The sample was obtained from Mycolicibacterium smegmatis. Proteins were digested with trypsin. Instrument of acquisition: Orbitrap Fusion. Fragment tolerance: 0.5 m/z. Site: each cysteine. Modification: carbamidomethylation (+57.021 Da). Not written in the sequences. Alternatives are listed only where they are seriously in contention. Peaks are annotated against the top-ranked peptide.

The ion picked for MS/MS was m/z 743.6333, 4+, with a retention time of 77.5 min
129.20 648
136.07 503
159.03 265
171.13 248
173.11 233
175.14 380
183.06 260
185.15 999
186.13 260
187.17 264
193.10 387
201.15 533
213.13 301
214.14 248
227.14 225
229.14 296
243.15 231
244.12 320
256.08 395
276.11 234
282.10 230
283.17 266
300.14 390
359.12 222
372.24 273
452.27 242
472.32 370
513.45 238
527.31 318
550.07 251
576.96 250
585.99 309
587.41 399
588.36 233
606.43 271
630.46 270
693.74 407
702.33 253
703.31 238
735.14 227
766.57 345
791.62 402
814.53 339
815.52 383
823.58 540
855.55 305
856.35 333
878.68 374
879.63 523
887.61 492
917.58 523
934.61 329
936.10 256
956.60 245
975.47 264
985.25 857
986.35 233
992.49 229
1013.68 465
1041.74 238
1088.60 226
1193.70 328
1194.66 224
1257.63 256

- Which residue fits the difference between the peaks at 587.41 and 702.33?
  Between the peaks lies a gap of 114.92, matching aspartate (D), for which the residue mass is 115.03.

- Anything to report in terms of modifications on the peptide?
  Yes. Present: oxidation on M15 and oxidation on M18.

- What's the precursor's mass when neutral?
  Subtract 1.00728 from the m/z and multiply the result by 4: 2970.504 Da.

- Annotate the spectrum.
  175.14 -> y1 +R | 472.32 -> y4 +LLA | 587.41 -> y5 +D | 702.33 -> y6 +D | 815.52 -> y7 +L | 1013.68 -> y9 +PT | 1257.63 -> y11 +PM[Oxidation] | 823.58 -> y14++ +LM[Oxidation]K | 887.61 -> y15++ +Q | 229.14 -> b2 +ID | 527.31 -> b5 +KGL | 856.35 -> b8 +AEE | 956.60 -> y17-H2O++ | 201.15 -> a2

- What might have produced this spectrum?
  IDKGLAEEADGVQLM[Oxidation]KPM[Oxidation]PTLDDLLAR 0.99

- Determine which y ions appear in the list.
  y1, y4, y5, y6, y7, y9, y11, y14 and y15.

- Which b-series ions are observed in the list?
  b2, b5 and b8.

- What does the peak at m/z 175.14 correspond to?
  At m/z 175.14: y1, corresponding to the last residue (R), charge 1+.